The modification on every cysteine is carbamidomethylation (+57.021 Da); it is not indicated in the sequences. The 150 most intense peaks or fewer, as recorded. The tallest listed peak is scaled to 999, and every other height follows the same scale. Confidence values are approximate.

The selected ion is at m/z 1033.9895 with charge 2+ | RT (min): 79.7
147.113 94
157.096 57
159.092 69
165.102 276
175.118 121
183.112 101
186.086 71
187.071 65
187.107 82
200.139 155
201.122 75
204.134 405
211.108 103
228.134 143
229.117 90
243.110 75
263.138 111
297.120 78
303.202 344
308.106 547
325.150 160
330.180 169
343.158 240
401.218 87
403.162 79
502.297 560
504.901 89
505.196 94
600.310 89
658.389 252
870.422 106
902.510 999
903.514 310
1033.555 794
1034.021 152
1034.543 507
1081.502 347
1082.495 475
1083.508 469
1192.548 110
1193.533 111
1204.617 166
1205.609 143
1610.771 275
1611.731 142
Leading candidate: FCLEQNAGNMPFGVAQVGK
Match probability: 90%
Alternative assignments: none
Modifications: only the fixed ones
Theoretical neutral mass: 2065.9714 Da
Precursor mass error: -3.3 ppm
Explained intensity: 45%
Bonds covered: 8 of 18
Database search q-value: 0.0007
From protein: glycine--tRNA ligase (PANT1444_LOCUS16944, A0A7S0HU55)
Position in protein: 218-236
Organism: Phaeocystis antarctica
Residues the ladder does not order: F1-C2, L3-A7, G8-M10, P11-F12, G13-V14, A15-Q16
Annotation: 147.113 -> y1, 157.096 -> int(GV), 186.086 -> int(NA), 187.107 -> y2-17, 200.139 -> int(QV-28), 204.134 -> y2, 228.134 -> int(QV), 243.110 -> int(QN), 303.202 -> y3, 308.106 -> b2, 401.218 -> int(PFGV), 403.162 -> int(CLE), 502.297 -> y5, 600.310 -> int(PFGVAQ), 658.389 -> y7, 902.510 -> y9, 903.514 -> y9+i, 1204.617 -> y12

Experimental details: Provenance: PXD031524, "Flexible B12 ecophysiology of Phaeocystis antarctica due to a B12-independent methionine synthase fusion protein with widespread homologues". Source organism: Phaeocystis antarctica. Peptides were produced with trypsin as the protease. Instrument for these spectra: Q Exactive.